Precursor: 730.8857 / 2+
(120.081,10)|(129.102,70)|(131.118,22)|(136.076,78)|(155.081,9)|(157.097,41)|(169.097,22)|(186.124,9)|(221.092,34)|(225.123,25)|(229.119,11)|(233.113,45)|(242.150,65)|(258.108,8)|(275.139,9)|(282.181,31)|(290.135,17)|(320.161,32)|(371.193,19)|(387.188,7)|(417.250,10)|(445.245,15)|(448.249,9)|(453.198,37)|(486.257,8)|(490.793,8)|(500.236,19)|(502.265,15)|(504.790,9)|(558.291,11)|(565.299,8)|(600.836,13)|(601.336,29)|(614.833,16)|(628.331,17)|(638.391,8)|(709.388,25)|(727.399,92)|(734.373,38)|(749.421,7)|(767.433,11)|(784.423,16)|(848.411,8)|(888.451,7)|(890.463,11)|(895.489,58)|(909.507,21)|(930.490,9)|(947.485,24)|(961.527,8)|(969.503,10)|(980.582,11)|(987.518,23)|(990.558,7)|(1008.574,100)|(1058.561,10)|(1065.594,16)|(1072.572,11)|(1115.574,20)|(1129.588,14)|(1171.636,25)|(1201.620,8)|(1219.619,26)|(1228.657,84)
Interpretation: LQEEKVPAIYGVD
Reliability: very high, 99%
Modified residues: none
Chemical formula: C66H105N15O22
Share of listed intensity explained: 78%
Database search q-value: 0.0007
Measured neutral mass: 1459.757 Da
Stretches of unproven order: L1-Q2, P7-A8, V12-D13
Ion assignments: y2 (233.113), y3 (290.135), y4 (453.198), y7 (734.373), y9 (961.527), y11 (1219.619), b2 (242.150), b3 (371.193), b4 (500.236), b5 (628.331), b6 (727.399), b8 (895.489), b8^2+ (448.249), b9 (1008.574), b9^2+ (504.790), b10 (1171.636), b11 (1228.657), b11^2+ (614.833), y10-18 (1072.572), y11-18 (1201.620), b2-17 (225.123), b6-18 (709.388), b9-18 (990.558), a9 (980.582), int. GV-28 (129.102), int. GV (157.097), int. PA (169.097), int. YG (221.092), int. QE (258.108), int. PAI (282.181), int. YGV (320.161), int. EEK (387.188), int. PAIY (445.245), int. EEKV (486.257), int. PAIYG (502.265), int. PAIYGV (601.336), Imm-Y (136.076)

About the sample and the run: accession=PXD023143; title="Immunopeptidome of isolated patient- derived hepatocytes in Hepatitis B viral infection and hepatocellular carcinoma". The sample originates from Homo sapiens. Experimental condition: extract: HLA-I bound peptides (immunoprecipitation). The peptides went into the measurement without being digested by a protease. Instrument and fragmentation method: Orbitrap Fusion Lumos, HCD.